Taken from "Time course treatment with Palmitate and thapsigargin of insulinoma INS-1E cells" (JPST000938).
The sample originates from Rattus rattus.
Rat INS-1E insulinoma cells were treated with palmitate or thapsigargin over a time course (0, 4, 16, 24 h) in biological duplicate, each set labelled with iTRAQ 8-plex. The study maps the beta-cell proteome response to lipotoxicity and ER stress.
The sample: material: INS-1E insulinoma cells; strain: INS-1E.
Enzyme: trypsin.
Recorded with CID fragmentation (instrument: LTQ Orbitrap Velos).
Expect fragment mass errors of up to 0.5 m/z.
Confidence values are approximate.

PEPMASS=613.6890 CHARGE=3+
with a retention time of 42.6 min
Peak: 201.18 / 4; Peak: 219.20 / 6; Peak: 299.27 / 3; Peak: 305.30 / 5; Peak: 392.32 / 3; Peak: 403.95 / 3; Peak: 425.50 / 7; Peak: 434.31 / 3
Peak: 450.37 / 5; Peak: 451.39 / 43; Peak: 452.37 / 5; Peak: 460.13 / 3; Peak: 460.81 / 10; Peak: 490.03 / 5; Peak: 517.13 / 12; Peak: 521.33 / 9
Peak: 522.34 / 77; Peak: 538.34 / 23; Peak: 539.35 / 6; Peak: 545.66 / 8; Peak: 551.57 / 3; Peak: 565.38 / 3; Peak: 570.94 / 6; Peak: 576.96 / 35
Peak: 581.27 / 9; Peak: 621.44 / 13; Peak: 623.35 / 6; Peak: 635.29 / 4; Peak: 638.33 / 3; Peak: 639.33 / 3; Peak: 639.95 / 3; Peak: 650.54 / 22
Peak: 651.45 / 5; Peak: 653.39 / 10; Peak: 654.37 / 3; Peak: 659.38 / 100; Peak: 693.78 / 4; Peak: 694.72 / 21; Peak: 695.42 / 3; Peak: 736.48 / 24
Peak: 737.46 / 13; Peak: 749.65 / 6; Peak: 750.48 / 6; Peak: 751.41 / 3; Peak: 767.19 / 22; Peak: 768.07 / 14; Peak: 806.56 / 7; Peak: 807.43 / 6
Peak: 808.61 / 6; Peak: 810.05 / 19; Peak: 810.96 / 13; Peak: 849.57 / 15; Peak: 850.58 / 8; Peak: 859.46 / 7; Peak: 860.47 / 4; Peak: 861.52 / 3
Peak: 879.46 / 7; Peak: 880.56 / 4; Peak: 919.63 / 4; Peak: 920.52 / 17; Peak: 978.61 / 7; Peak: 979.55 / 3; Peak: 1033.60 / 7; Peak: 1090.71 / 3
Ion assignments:
m/z 451.39: y1 +K[+304.2054]
m/z 522.34: y2 +A
m/z 621.44: y3 +V
m/z 749.65: y4 +Q
m/z 806.56: y5 +G
m/z 403.95: y5^2
m/z 919.63: y6 +L
m/z 581.27: b2 +[+304.2054]-EM[+15.9949]
m/z 920.52: b5 +PEI
m/z 1033.60: b6 +L
m/z 1090.71: b7 +G
m/z 545.66: b7^2
m/z 659.38: b9^2 +QV
m/z 650.54: b9-18^2
m/z 517.13: y7^2 or b6^2
m/z 694.72: b10^2 or y10-18^2
m/z 452.37: y1 M+1
Likeliest peptide: [+304.2054]-EM[+15.9949]PEILGQVAK[+304.2054] (confidence 0.99)
Calculated monoisotopic mass: 1838.0433 Da
Matched intensity: 49%
Cleavages seen: 7 of 10
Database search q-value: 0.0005
Measured neutral mass: 1838.045 Da
Order taken from the database: E1-M2, P3-I5